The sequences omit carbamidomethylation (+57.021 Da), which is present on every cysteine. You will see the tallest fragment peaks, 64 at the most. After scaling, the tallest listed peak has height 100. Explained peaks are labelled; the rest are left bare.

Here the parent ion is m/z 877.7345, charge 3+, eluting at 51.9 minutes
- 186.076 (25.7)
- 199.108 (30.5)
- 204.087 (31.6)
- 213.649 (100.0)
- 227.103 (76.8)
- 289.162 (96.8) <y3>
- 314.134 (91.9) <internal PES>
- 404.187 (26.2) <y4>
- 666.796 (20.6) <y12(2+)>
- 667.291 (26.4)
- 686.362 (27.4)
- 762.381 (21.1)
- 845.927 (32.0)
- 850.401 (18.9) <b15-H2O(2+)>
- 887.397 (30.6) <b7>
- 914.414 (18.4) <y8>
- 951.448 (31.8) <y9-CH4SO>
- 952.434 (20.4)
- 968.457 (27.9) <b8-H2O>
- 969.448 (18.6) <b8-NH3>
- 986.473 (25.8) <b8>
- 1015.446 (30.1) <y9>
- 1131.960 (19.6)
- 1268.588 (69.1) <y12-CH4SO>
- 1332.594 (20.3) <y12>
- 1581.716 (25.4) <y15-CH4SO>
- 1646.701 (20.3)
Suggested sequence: QEQNKCVVPESPGYTYM(ox)SLDGGR
Reliability: 0.90
Other contenders: n/a
PTMs: oxidation on M17
Monoisotopic mass: 2630.1741 Da
Share of listed intensity explained: 56%
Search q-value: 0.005

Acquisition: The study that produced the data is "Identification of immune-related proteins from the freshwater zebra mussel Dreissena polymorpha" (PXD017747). Species of origin: Dreissena polymorpha. The sample was digested using trypsin. The data come from Q Exactive HF.